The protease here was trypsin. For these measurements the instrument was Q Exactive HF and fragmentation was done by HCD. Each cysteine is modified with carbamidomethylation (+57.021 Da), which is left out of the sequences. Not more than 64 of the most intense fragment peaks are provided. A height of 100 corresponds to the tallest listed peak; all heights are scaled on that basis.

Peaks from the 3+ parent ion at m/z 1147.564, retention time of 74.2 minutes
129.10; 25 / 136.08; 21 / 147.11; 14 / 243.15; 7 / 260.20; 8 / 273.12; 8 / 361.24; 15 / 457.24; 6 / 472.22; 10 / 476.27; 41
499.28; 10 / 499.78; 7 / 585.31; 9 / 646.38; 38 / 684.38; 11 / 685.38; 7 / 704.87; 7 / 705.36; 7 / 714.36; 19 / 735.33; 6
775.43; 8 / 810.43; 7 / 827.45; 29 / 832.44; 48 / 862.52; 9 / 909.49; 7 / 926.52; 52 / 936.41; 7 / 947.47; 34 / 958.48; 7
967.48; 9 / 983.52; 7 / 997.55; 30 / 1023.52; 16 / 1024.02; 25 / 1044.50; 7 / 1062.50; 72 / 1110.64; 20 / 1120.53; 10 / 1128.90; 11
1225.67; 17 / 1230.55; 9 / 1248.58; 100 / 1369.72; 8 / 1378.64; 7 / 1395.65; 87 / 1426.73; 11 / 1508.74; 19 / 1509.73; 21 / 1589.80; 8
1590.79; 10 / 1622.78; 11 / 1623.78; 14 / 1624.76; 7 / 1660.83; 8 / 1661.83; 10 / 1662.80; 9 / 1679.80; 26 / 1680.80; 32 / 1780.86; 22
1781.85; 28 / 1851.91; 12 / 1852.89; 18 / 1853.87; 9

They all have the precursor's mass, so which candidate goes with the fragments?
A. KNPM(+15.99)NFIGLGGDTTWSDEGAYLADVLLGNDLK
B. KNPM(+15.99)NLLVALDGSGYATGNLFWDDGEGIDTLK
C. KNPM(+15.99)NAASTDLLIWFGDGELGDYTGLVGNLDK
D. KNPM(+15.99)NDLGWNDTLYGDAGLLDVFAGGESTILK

It's B: KNPM(+15.99)NLLVALDGSGYATGNLFWDDGEGIDTLK. Matched b and y ion counts: 3 for A, 27 for B, 2 for C and 3 for D.

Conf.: 99%
Identified fragments: 129.10 [y1-H2O] | 136.08 [Y immonium] | 147.11 [y1] | 243.15 [b2] | 260.20 [y2] | 273.12 [internal TGN] | 361.24 [y3] | 472.22 [internal PM(+15.99)NL] | 476.27 [y4] | 499.28 [b9(2+)] | 585.31 [internal PM(+15.99)NLL] | 646.38 [y6] | 684.38 [internal PM(+15.99)NLLV] | 704.87 [b14-H2O(2+)] | 705.36 [b14-NH3(2+)] | 714.36 [b6] | 775.43 [y7] | 810.43 [b7-NH3] | 827.45 [b7] | 832.44 [y8] | 862.52 [b8-CH4SO] | 909.49 [b8-NH3] | 926.52 [b8] | 947.47 [y9] | 997.55 [b9] | 1023.52 [b20(2+)] | 1024.02 [b20(2+) iso1] | 1062.50 [y10] | 1110.64 [b10] | 1225.67 [b11] | 1248.58 [y11] | 1369.72 [b13] | 1395.65 [y12] | 1426.73 [b14] | 1508.74 [y13] | 1509.73 [y13 iso1] | 1589.80 [b15] | 1590.79 [b15 iso1] | 1622.78 [y14] | 1623.78 [y14 iso1] | 1660.83 [b16] | 1661.83 [b16 iso1] | 1679.80 [y15] | 1680.80 [y15 iso1]